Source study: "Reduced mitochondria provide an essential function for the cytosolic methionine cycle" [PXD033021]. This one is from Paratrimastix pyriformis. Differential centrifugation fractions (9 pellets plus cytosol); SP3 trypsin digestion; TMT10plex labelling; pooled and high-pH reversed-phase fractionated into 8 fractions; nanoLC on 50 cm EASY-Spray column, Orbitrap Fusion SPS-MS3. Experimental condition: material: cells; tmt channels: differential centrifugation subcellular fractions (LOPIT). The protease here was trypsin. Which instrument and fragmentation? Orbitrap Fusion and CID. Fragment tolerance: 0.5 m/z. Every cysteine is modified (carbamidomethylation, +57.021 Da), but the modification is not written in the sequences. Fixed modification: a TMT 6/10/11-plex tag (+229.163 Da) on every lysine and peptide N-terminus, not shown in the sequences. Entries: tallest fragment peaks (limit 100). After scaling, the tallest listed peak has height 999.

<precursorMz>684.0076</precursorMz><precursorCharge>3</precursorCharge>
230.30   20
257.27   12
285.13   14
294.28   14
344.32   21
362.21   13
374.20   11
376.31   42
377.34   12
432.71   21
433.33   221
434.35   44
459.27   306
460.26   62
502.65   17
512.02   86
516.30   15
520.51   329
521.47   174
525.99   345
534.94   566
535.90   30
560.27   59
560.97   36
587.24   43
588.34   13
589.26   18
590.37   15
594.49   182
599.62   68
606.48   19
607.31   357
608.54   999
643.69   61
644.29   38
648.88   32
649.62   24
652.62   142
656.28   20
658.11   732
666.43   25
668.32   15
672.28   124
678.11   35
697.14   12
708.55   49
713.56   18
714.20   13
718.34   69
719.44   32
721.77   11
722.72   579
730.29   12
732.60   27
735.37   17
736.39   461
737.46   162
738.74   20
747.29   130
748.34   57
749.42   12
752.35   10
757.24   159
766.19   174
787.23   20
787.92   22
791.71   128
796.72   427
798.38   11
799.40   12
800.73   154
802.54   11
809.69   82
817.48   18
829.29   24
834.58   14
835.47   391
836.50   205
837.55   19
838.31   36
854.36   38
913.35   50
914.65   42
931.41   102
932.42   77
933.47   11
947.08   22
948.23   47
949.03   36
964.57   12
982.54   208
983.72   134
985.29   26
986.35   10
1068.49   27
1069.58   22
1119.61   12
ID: NN(deam)GACPSHFVESSGK - 98%
Calculated monoisotopic mass: 2048.9991 Da; Explained intensity: 76%; Species: Paratrimastix pyriformis; Precursor neutral mass: 2049.001 Da; Order not shown by the fragments: G3-A4, P6-S7
What each peak is:
- y(1) +K, 376.31
- y(2) +G, 433.33
- y(3) +S, 520.51
- y(4) +S, 607.31
- y(5) +E, 736.39
- y(6) +V, 835.47
- y(7) +F, 982.54
- y(8) +H, 1119.61
- y(8)^2+, 560.27
- y(10)^2+ +PS, 652.62
- y(11)^2+ +C, 732.60
- y(13)^2+ +GA, 796.72
- b(1) +N, 344.32
- b(2) +N(deam), 459.27
- b(4) +GA, 587.24
- b(5) +C, 747.29
- b(7) +PS, 931.41
- b(8) +H, 1068.49
- b(8)^2+, 534.94
- b(9)^2+ +F, 608.54
- b(10)^2+ +V, 658.11
- b(11)^2+ +E, 722.72
- b(12)^2+ +S, 766.19
- b(13)^2+ +S, 809.69
- y(5)-H2O, 718.34
- b(7)-H2O, 913.35
- b(12)-H2O^2+ or b(12)-NH3^2+, 757.24
- y(1) iso1, 377.34
- y(2) iso1, 434.35
- b(2) iso1, 460.26
- b(4) iso1, 588.34
- y(5) iso1, 737.46
- b(5) iso1, 748.34
- y(6) iso1, 836.50
- b(7) iso1, 932.42
- y(7) iso1, 983.72
- b(8) iso1, 1069.58